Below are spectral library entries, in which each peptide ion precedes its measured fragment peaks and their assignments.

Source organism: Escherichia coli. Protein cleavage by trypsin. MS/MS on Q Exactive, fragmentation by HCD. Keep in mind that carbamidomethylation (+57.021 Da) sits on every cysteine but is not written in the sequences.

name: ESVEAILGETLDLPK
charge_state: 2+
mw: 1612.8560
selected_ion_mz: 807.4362
moz: [120.081,129.102,130.065,130.086,132.081,136.076,143.045,143.118,147.113,157.134,159.092,159.112,171.077,171.112,175.119,181.061,183.149,185.128,185.164,187.087,187.107,197.128,199.071,199.180,201.087,201.123,213.087,214.118,215.139,217.081,226.155,227.175,229.118,244.165,252.133,270.109,270.144,274.118,280.129,284.130,288.119,298.139,300.155,302.113,314.171,316.149,330.165,357.249,369.176,383.193,387.188,401.203,427.180,472.277,482.262,498.218,516.227,584.296,611.304,629.315,686.413,872.472,985.555,1098.641]
h: [64,56,19,22,21,41,14,16,38,27,44,16,20,14,26,16,14,25,14,17,21,14,45,17,26,28,15,14,16,28,19,14,50,100,19,14,13,52,22,14,19,59,47,51,14,20,27,29,22,17,19,13,31,20,14,58,35,16,27,34,14,58,46,19]
annotation: [null,"y1-H2O",null,"y1-NH3",null,null,null,null,"y1",null,null,null,null,null,null,null,null,null,null,null,null,null,"b2-H2O",null,null,null,null,null,null,"b2","y2-H2O",null,null,"y2",null,"internal GET-H2O",null,null,null,null,"internal GET","b3-H2O","internal VEA",null,"internal EAI","b3","internal TLD","y3",null,null,"internal SVEA","internal LGET","b4-H2O","y4",null,"b5-H2O","b5",null,"b6-H2O","b6","y6","y8","y9","y10"]
Posterior probability: 0.99

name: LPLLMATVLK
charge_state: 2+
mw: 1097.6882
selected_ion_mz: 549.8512
moz: [84.081,86.097,96.292,96.299,100.535,101.071,104.053,110.071,120.081,129.102,130.086,136.076,143.118,147.113,158.093,159.091,172.623,174.558,175.120,183.149,188.913,199.181,201.123,211.144,227.175,230.608,245.131,254.149,260.196,286.122,324.226,359.262,376.878,385.239,396.098,417.215,493.310,503.368,531.346,592.818,662.390,775.475,874.158,888.552,945.755,1056.868]
h: [18,100,18,22,5,6,6,29,46,14,14,7,10,16,6,5,5,5,5,71,5,9,5,47,10,7,7,6,17,6,15,9,6,5,6,6,12,6,11,5,23,28,5,9,6,6]
annotation: ["K-NH3 immonium","L/I immonium",null,null,null,null,"M immonium",null,null,"y1-H2O","y1-NH3",null,null,"y1",null,null,null,null,null,"a2",null,"internal LL-CO","internal TV","b2","internal LL",null,"internal LM",null,"y2",null,"b3","y3",null,null,null,"internal LMAT","y9²⁺",null,"y5",null,"y6","y7",null,"y8",null,null]
Posterior probability: 0.99